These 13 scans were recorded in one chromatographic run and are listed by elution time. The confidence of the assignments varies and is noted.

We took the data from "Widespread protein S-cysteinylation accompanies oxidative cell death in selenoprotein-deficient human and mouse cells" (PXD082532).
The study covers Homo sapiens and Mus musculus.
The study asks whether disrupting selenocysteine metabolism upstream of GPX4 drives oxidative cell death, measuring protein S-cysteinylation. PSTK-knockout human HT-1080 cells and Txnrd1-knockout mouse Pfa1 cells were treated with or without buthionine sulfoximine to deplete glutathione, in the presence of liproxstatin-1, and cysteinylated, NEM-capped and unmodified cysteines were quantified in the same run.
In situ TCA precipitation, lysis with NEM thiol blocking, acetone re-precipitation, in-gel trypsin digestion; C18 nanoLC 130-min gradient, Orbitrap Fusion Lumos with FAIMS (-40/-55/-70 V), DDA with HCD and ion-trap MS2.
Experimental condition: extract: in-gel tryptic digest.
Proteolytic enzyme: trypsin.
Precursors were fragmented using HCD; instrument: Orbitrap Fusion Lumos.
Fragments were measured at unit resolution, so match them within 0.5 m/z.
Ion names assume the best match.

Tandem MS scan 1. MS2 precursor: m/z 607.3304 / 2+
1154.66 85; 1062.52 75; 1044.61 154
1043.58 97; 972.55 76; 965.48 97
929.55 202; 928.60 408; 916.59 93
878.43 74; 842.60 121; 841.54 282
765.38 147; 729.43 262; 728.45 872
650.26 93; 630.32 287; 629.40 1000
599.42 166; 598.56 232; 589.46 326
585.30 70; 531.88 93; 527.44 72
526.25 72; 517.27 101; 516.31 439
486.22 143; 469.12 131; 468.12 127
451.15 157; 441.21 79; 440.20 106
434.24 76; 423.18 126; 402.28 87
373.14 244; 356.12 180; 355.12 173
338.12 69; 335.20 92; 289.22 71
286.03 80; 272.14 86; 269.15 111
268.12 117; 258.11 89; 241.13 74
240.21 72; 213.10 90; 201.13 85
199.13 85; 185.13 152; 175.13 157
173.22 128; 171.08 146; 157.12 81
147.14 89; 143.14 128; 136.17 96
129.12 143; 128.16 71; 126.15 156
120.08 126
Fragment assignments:
175.13	y1 +R
289.22	y2 +N
402.28	y3 +L
516.31	y4 +N
629.40	y5 +I
728.45	y6 +V
841.54	y7 +L
928.60	y8 +S
1043.58	y9 +D
171.08	b1 +(ac)-Q
286.03	b2 +D
373.14	b3 +S
486.22	b4 +L
585.30	b5 +V
157.12	y1-H2O
272.14	y2-NH3
268.12	b2-H2O
355.12	b3-H2O
356.12	b3-NH3
468.12	b4-H2O
469.12	b4-NH3
143.14	a1
258.11	a2
598.56	parent-H2O 2+
517.27	y4 isotope
630.32	y5 isotope
729.43	y6 isotope
842.60	y7 isotope
929.55	y8 isotope
Top hit: (ac)-QDSLVINLNR
Assignment confidence: 90%
Calculated monoisotopic mass: 1212.6463 Da; Precursor error: -0.0 ppm; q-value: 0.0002

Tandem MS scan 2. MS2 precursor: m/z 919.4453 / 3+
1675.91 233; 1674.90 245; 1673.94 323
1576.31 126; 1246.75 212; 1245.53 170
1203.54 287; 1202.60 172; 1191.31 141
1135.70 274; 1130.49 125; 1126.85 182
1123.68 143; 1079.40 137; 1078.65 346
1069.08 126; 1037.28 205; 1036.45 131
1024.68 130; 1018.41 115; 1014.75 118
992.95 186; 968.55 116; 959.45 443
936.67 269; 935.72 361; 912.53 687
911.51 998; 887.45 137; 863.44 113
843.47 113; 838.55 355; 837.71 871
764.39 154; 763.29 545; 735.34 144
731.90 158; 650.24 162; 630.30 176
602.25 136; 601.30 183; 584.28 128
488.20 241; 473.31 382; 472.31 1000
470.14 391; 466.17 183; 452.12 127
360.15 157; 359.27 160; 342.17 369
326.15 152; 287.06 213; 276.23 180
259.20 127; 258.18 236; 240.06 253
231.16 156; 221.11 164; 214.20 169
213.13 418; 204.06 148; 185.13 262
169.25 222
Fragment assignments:
276.23	y2 +EK
472.31	y4 +PV
911.51	y8
1024.68	y9 +I
731.90	y13 2+
837.71	y15 2+ +PD
887.45	y16 2+ +V
935.72	y17 2+ +P
992.95	y18 2+ +N
1078.65	y20 2+ +NG
231.16	b2 +ET
488.20	b4 +EQ
601.30	b5 +I
258.18	y2-H2O
213.13	b2-H2O
342.17	b3-H2O
470.14	b4-H2O
584.28	b5-NH3
473.31	y4 isotope
912.53	y8 isotope
Top hit: ETEQINGNPVPDEN(deam)GHIPGWVPVEK
Assignment confidence: 85%
Calculated monoisotopic mass: 2755.3089 Da; Precursor error: +1.9 ppm

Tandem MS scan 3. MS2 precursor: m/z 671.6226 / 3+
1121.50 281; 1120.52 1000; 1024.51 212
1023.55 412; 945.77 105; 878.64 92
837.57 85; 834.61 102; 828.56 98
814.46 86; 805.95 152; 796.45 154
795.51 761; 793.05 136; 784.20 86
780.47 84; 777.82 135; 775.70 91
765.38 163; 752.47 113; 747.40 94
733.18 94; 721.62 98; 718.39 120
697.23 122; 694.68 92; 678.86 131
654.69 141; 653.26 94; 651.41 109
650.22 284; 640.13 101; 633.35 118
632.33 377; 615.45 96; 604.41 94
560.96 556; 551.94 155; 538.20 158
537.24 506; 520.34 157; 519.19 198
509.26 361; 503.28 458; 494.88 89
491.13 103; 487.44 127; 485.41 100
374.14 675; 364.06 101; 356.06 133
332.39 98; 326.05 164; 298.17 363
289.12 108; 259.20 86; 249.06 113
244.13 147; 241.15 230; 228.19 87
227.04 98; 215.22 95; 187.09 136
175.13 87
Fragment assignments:
175.13	y1 +R
289.12	y2 +N
503.28	y4 +TI
632.33	y5 +E
795.51	y6 +Y
1023.55	y7 +C(nem)
1120.52	y8 +P
560.96	y8 2+
259.20	b2 +(ac)-TD
374.14	b3 +D
537.24	b4 +Y
650.22	b5 +L
765.38	b6 +D
241.15	b2-H2O
519.19	b4-H2O
538.20	b4 isotope
633.35	y5 isotope
651.41	b5 isotope
796.45	y6 isotope
1024.51	y7 isotope
1121.50	y8 isotope
Top hit: (ac)-TDDYLDQPC(nem)YETINR
Assignment confidence: 80%

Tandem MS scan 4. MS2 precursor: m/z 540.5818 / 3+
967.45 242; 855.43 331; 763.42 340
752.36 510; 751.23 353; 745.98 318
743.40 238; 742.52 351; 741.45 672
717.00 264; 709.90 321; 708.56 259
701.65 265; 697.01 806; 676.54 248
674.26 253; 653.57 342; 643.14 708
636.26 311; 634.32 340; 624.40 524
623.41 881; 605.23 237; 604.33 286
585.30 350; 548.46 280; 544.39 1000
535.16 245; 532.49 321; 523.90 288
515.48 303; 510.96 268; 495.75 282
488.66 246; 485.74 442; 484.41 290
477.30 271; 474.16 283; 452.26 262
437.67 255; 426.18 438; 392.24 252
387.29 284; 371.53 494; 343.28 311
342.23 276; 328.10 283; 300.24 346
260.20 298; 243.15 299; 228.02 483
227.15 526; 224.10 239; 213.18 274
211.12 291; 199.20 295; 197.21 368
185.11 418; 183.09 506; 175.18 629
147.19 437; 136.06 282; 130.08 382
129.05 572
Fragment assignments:
175.18	y1 +R
604.33	y5
741.45	y6 +H
371.53	y6 2+
967.45	y8 +LI
484.41	y8 2+
623.41	y10 2+ +MM(ox)
697.01	y11 2+ +F
544.39	b9 2+
211.12	b2-NH3
129.05	a1
742.52	y6 isotope
Top hit: (ac)-NAFMM(ox)LIHADQDR
Assignment confidence: 55%
Alternatives: (ac)-NAFM(ox)MLIHADQDR (prob. 25%)
Too few site-determining ions to place the modification firmly.

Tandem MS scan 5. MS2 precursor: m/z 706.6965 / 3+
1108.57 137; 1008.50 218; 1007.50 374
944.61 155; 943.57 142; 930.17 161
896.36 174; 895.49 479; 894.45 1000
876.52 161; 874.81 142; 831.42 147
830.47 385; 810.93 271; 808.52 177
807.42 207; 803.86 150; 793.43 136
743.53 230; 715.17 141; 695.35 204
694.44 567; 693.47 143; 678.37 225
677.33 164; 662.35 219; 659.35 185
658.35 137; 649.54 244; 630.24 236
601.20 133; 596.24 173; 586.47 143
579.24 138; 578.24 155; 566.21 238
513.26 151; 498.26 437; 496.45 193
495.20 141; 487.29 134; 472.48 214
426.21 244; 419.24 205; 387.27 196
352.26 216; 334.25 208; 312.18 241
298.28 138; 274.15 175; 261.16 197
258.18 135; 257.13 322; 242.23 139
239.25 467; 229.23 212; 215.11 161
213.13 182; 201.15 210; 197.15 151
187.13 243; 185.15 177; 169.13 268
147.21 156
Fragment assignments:
147.21	y1 +K
261.16	y2 +N
419.24	y4 +GT
566.21	y5 +M(ox)
807.42	y7 +LQ
894.45	y8 +S
1007.50	y9 +I
1108.57	y10 +T
810.93	y15 2+
257.13	b2 +(ac)-LT
498.26	b4 +LQ
694.44	b6 +PV
352.26	b3-H2O
229.23	a2
677.33	b6-NH3 or y6-NH3
695.35	b6 isotope
895.49	y8 isotope
1008.50	y9 isotope
Top hit: (ac)-LTLQPVDNSTISLQM(ox)GTNK
Assignment confidence: 80%

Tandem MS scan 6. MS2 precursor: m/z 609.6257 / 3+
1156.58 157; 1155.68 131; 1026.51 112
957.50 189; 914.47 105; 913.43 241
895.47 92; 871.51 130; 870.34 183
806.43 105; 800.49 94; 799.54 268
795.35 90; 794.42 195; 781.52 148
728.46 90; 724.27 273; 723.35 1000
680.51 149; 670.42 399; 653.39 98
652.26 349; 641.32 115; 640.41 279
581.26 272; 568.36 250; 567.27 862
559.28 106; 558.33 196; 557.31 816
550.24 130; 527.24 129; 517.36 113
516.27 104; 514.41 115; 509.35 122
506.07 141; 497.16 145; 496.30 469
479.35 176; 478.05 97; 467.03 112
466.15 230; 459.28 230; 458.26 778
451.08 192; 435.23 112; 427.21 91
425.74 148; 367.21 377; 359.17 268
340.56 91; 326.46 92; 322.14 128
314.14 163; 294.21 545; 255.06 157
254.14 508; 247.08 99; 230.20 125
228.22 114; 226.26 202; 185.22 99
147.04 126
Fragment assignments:
147.04	y1 +K
294.21	y2 +F
466.15	y4 +GD
581.26	y5 +D
652.26	y6 +A
723.35	y7 +A
870.34	y8 +M(ox)
517.36	y9 2+ +Y
254.14	b2 +(+26)-LN
367.21	b3 +L
496.30	b4 +E
567.27	b5 +A
794.42	b7 +IN
957.50	b8 +Y
479.35	b8 2+
550.24	b5-NH3
497.16	b4 isotope
568.36	b5 isotope
653.39	y6 isotope
724.27	y7 isotope
795.35	b7 isotope
871.51	y8 isotope
Top hit: (+26)-LNLEAINYM(ox)AADGDFK
Assignment confidence: 90%
Calculated monoisotopic mass: 1825.8557 Da; Precursor error: -0.2 ppm; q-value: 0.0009

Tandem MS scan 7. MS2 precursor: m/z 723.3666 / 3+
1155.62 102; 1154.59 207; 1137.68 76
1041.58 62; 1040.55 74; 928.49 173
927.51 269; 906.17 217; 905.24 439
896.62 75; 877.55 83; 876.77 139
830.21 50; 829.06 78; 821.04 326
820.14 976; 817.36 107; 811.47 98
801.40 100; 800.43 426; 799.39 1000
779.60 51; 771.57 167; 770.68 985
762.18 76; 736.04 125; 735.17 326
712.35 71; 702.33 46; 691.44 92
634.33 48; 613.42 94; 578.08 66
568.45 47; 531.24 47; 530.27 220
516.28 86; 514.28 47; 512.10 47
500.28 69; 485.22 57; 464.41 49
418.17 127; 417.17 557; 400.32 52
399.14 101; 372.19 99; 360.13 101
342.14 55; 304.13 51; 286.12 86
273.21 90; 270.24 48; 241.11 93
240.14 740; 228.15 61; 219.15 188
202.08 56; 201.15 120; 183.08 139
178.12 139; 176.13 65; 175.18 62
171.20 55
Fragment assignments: -
Top hit: unassigned

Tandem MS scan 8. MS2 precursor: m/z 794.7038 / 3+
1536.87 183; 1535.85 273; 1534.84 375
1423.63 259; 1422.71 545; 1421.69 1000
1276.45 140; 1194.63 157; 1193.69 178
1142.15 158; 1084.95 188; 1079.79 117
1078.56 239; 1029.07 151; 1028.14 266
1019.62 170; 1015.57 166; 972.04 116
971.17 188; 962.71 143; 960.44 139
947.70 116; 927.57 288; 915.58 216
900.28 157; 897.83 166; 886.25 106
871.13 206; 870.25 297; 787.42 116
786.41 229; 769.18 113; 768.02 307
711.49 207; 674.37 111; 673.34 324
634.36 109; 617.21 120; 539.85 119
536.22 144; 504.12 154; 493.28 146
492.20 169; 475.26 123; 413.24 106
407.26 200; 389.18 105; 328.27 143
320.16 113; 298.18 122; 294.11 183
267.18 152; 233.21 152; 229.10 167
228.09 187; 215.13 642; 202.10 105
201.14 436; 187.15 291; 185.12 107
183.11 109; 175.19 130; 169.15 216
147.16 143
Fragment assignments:
147.16	y1 +K
294.11	y2 +F
407.26	y3 +L
536.22	y4 +E
673.34	y5 +H
786.41	y6 +L
915.58	y7 +E
1078.56	y8 +Y
539.85	y8 2+
1193.69	y9 +D
1421.69	y10 +C(nem)
711.49	y10 2+
1534.84	y11 +I
768.02	y11 2+
870.25	y13 2+ +GF
927.57	y14 2+ +N(deam)
971.17	y15 2+ +S
1028.14	y16 2+ +N
1084.95	y17 2+ +L
1142.15	y18 2+ +D
215.13	b2 +VD
328.27	b3 +L
389.18	y3-H2O
187.15	a2
674.37	y5 isotope
787.42	y6 isotope
1194.63	y9 isotope
1422.71	y10 isotope
1535.85	y11 isotope
Top hit: VDLNSN(deam)GFIC(nem)DYELHELFK
Assignment confidence: 90%
Calculated monoisotopic mass: 2381.0886 Da; Precursor error: +0.4 ppm; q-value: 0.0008

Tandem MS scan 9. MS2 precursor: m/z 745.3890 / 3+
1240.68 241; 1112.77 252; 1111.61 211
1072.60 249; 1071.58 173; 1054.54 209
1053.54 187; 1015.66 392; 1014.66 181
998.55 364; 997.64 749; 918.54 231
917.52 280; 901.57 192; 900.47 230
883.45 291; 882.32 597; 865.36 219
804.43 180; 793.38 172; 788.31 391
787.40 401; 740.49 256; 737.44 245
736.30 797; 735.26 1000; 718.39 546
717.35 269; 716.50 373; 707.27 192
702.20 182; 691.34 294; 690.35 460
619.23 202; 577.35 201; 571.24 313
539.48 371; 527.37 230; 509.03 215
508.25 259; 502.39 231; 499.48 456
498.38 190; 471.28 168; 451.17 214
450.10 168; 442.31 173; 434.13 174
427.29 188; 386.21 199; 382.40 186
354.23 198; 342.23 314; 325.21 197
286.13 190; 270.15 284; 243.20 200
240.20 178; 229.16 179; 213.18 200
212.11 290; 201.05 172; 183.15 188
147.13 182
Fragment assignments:
147.13	y1 +K
502.39	y4 +LLE
716.50	y6 +VD
787.40	y7 +A
900.47	y8 +L
997.64	y9 +P
499.48	y9 2+
1111.61	y10 +N
451.17	b3 +(ac)-M(ox)NF
735.26	b6 +ANV
882.32	b7 +F
286.13	b2-H2O
434.13	b3-NH3
707.27	a6
619.23	b11 2+ or b5-NH3
998.55	y9 isotope
Top hit: (ac)-M(ox)NFANVFIGANPLAVDLLEK
Assignment confidence: 30%

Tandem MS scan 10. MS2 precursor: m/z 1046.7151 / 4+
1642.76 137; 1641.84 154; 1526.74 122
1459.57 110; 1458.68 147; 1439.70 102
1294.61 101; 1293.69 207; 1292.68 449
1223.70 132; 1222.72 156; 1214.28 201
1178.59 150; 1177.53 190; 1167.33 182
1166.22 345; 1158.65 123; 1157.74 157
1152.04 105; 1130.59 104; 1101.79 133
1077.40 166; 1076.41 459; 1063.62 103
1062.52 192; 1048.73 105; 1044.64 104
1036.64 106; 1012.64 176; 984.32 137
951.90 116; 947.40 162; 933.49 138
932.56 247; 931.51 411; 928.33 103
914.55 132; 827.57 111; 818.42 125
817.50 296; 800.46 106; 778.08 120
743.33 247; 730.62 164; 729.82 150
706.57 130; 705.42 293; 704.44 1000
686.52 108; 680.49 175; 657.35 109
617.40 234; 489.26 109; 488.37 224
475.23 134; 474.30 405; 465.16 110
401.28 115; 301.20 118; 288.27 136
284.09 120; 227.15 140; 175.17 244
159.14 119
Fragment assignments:
175.17	y1 +R
288.27	y2 +L
401.28	y3 +L
488.37	y4 +S
617.40	y5 +E
704.44	y6 +S
817.50	y7 +L
931.51	y8 +N
1062.52	y9 +M
1177.53	y10 +D
1292.68	y11 +D
1439.70	y12 +F
1526.74	y13 +S
1641.84	y14 +D
743.33	b7
947.40	b9 +GM(ox)
1076.41	b10 +E
680.49	b13 2+ +PEG
1458.68	b14 +V
729.82	b14 2+
1044.64	b19 2+
1101.79	b20 2+ +N
1166.22	b21 2+ +E
1222.72	b22 2+ +I
914.55	y8-NH3
227.15	b2-NH3
474.30	b4 or b9 2+
800.46	y7-NH3 or b8
159.14	imm W
705.42	y6 isotope
818.42	y7 isotope
932.56	y8 isotope
1063.62	y9 isotope
1077.40	b10 isotope
1178.59	y10 isotope
1293.69	y11 isotope
1459.57	b14 isotope
1642.76	y14 isotope
Top hit: SRDN(deam)GPDGM(ox)EPEGVIESNWNEIVDSFDDMNLSESLLR
Assignment confidence: 90%
Calculated monoisotopic mass: 4182.8270 Da; Precursor error: +1.0 ppm; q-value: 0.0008

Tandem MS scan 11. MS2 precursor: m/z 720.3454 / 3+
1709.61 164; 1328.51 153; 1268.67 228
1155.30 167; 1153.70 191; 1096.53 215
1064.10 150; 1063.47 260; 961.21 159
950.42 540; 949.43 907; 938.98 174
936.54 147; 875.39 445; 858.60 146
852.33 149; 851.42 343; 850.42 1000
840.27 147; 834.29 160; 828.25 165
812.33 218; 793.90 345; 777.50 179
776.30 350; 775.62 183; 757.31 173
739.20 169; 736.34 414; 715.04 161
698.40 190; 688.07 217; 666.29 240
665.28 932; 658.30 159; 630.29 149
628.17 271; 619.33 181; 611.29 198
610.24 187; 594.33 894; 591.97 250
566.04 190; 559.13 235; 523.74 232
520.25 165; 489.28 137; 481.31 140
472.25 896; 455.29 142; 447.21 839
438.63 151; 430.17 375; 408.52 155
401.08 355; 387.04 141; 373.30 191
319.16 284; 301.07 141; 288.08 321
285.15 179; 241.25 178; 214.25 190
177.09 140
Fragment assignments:
447.21	y4
594.33	y5 +F
665.28	y6 +A
736.34	y7 +A
850.42	y8 +N
949.43	y9 +V
1096.53	y10 +F
757.31	y14 2+
936.54	y18 2+
288.08	b2 +(ac)-MN
401.08	b3 +L
472.25	b4 +A
559.13	b5 +S
1063.47	b10
430.17	y4-NH3
628.17	b6-H2O
776.30	b7-NH3
875.39	b8-NH3
666.29	y6 isotope
777.50	b7-NH3 isotope
851.42	y8 isotope
950.42	y9 isotope
Top hit: (ac)-MNLASSFVNGFVNAAFGQDK
Assignment confidence: 75%

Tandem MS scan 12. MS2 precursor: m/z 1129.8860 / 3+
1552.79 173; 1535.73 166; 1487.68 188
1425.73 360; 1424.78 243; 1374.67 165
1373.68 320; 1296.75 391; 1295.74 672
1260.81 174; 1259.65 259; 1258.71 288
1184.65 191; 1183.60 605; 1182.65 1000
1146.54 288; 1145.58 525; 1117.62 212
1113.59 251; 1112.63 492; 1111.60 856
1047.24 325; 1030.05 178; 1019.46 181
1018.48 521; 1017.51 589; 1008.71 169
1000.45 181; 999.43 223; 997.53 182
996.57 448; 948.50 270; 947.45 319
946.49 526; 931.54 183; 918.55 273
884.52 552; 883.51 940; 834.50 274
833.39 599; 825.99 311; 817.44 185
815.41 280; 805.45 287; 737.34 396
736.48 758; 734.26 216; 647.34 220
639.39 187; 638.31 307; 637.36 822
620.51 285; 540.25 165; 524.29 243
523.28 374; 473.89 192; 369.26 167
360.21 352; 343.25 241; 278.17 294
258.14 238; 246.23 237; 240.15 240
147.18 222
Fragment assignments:
147.18	y1 +K
246.23	y2 +V
360.21	y3 +N
523.28	y4 +Y
637.36	y5 +N
736.48	y6 +V
883.51	y7 +F
996.57	y8 +L
1111.60	y9 +D
1182.65	y10 +A
1295.74	y11 +L
1424.78	y12 +E
1552.79	y13 +Q
258.14	b2 +(ac)-KS
647.34	b5 +EME
734.26	b6 +S
833.39	b7 +V
946.49	b8 +L
473.89	b8 2+
1017.51	b9 +A
1145.58	b10 +Q
1258.71	b11 +L
1373.68	b12 +D
1487.68	b13 +N
825.99	b14 2+ +Y
918.55	b16 2+ +GQ
1047.24	b18 2+ +QE
343.25	y3-NH3
1535.73	y13-NH3
240.15	b2-H2O
815.41	b7-H2O
1117.62	a10
638.31	y5 isotope
737.34	y6 isotope
834.50	b7 isotope
884.52	y7 isotope
947.45	b8 isotope
997.53	y8 isotope
1112.63	y9 isotope
1146.54	b10 isotope
1183.60	y10 isotope
1259.65	b11 isotope
1296.75	y11 isotope
1374.67	b12 isotope
Top hit: (ac)-KSEMESVLAQLDNYGQQELADLFVNYNVK
Assignment confidence: 75%

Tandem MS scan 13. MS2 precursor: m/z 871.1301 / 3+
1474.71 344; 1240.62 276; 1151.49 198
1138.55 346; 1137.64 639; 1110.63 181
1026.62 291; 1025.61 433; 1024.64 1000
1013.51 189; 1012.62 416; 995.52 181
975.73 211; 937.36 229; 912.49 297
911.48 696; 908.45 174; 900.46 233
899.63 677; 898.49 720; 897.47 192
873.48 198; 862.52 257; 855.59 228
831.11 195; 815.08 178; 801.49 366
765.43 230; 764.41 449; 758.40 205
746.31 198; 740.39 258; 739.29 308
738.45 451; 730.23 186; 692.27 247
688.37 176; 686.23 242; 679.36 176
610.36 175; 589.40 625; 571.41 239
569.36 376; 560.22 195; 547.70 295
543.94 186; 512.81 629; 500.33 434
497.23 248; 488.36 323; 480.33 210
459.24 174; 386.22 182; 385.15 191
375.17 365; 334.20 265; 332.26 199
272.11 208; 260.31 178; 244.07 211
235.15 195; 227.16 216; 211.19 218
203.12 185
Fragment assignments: -
Top hit: no peptide assigned